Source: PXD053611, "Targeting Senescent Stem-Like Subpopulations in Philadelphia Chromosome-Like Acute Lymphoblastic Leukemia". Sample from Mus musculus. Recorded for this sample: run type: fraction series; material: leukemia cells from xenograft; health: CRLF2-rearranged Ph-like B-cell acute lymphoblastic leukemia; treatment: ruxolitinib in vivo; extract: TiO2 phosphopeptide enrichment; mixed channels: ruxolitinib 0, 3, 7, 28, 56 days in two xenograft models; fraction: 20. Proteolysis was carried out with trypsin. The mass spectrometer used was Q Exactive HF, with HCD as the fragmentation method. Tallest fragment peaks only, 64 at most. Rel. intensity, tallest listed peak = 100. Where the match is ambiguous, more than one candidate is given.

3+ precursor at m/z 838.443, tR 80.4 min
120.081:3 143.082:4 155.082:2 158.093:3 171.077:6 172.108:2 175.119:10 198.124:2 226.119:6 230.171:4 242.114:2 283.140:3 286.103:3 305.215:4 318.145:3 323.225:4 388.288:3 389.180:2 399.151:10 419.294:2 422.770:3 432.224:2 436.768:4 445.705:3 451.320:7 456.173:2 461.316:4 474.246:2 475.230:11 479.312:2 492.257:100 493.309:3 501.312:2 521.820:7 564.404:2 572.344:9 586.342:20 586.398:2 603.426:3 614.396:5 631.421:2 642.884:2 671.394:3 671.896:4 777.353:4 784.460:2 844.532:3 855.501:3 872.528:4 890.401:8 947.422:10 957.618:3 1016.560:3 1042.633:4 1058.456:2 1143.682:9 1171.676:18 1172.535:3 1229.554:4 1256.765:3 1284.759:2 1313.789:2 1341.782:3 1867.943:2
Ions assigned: {"175.119": "y1", "492.257": "y4", "777.353": "y7", "389.180": "y7^2+", "890.401": "y8", "445.705": "y8^2+", "947.422": "y9", "1172.535": "y11", "1229.554": "y12", "461.316": "b1", "631.421": "b3", "872.528": "b6", "436.768": "b6^2+", "493.309": "b7^2+", "1042.633": "b8", "521.820": "b8^2+", "1171.676": "b9", "586.342": "b9^2+", "1284.759": "b10", "642.884": "b10^2+", "1341.782": "b11", "671.394": "b11^2+", "158.093": "y1-NH3", "474.246": "y4-H2O", "475.230": "y4-NH3", "1058.456": "y10-NH3", "501.312": "b2-NH3", "614.396": "b3-NH3", "784.460": "b5-NH3", "855.501": "b6-NH3", "603.426": "a3", "844.532": "a6", "1143.682": "a9", "1256.765": "a10", "1313.789": "a11", "143.082": "internal P[Oxidation]G-CO", "155.082": "internal GP", "171.077": "internal P[Oxidation]G", "198.124": "internal PQ-CO", "226.119": "internal PQ", "242.114": "internal P[Oxidation]GA", "283.140": "internal GPQ", "286.103": "internal P[Oxidation]GD", "318.145": "internal P[Oxidation]GF", "399.151": "internal P[Oxidation]P[Oxidation]GD", "456.173": "internal P[Oxidation]GDP[Oxidation]G", "120.081": "imm. F", "305.215": "cleaved tag", "671.896": "b11^2+ isotope"}
Peptide matches:
1. [TMTpro]-RGLP[Oxidation]GALGEIGPQGP[Oxidation]P[Oxidation]GDP[Oxidation]GFR - likely
Neutral mass: 2512.307 Da